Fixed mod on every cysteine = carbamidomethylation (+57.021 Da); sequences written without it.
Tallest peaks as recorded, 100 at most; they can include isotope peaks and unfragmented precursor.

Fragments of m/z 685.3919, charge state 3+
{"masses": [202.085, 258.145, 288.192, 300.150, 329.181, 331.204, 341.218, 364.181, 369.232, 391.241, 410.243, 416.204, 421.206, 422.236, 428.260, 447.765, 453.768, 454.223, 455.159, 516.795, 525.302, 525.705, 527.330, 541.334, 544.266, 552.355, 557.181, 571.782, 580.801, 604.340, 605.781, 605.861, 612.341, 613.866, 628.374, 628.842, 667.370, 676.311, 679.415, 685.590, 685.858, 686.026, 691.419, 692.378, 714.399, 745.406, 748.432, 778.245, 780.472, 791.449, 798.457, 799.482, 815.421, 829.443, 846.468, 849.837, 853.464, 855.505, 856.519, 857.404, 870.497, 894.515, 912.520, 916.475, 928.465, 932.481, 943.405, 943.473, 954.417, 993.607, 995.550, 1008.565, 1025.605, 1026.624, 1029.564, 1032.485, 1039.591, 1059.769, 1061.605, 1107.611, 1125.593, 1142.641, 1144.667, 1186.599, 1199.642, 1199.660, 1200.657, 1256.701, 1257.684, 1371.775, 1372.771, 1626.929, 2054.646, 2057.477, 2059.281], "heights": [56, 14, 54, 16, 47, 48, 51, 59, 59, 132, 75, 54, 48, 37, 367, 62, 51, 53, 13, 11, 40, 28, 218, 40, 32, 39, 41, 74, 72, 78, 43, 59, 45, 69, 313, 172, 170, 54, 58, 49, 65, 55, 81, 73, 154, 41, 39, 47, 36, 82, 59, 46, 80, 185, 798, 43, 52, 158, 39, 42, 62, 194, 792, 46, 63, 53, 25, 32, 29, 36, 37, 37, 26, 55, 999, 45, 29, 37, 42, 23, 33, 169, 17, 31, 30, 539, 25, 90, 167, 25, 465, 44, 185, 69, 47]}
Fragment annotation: GTV internal at 258.145, GIGT internal at 329.181, y3 at 331.204, IGGI internal at 341.218, y4 at 428.260, y10-H2O++ at 447.765, y5 at 527.330, y6 at 628.374, b11++ at 628.842, y8-H2O at 780.472, b7 at 829.443, b16-H2O++ at 853.464, y9 at 855.505, y10-H2O at 894.515, y10 at 912.520, y11-NH3 at 1008.565, y11 at 1025.605, b8 at 1029.564, b9-NH3 at 1125.593, b9 at 1142.641, b10 at 1199.660, b10 M+1 at 1200.657, b11 at 1256.701, y13-NH3 at 1371.775, b15 at 1626.929
Candidates:
1) LPLQDVYK[Lactyl]IGGIGTVPVGR | fairly confident, 90%
Modified residues: lactylation on K8
Elemental formula: C94H156N24O27
Calculated mass: 2053.1572 Da
Bonds covered: 9 of 18
Neutral mass: 2053.154 Da

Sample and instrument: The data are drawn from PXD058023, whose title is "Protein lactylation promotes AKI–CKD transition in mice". The biological material was derived from Mus musculus. Sample details: material: kidney. Cleavage enzyme: trypsin. Run on timsTOF Pro. The peak lists were processed by MaxQuant, which moves fragments of known charge to their 1+ m/z.